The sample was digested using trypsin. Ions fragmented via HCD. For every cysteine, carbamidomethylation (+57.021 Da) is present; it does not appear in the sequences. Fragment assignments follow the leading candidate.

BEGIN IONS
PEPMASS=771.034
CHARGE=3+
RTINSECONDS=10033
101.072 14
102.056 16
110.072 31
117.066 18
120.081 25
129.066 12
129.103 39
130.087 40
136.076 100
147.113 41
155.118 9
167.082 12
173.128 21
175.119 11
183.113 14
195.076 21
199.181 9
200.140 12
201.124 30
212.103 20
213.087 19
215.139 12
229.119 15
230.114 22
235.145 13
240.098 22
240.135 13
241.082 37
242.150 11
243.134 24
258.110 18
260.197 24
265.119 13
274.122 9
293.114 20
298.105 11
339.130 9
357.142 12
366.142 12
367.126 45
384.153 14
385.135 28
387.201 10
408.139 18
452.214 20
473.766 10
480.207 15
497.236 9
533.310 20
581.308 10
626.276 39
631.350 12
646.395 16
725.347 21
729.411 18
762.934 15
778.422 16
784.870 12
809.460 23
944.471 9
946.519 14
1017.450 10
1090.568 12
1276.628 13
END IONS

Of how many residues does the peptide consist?
A total of 20 residues.

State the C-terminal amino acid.
Lysine, symbol K.

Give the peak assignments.
101.072,a1
102.056,immonium E
110.072,immonium H
129.066,int. AG
129.103,y1-H2O
130.087,y1-NH3
136.076,immonium Y
147.113,y1
173.128,int. SI-CO
183.113,int. SI-H2O
201.124,int. SI
215.139,int. IE-CO
229.119,int. EV
230.114,a2
240.098,b2-H2O
241.082,b2-NH3
243.134,int. IE
258.110,b2
260.197,y2
265.119,int. YE-CO
274.122,int. LC
293.114,int. YE
298.105,b3-NH3
384.153,b4-H2O
385.135,b4-NH3
408.139,int. YED
473.766,y7++
497.236,b5-H2O
533.310,y4
581.308,y10++
626.276,b6-H2O
646.395,y5
725.347,b7-H2O
784.870,y13++
809.460,y6
946.519,y7
1017.450,b9-H2O
1090.568,y9
1276.628,y11

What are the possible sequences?
QEGSIEVYEDAGSHYLCLLK
Certainty: 0.99
Other possibilities: none close

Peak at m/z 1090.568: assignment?
The ion y9 accounts for m/z 1090.568: the last 9 residues (GSHYLCLLK), charge 1+.

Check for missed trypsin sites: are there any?
No missed cleavages.

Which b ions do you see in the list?
b2.

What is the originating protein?
Myosin light chain kinase, smooth muscle (MYLK, Q15746), residues 457 to 476.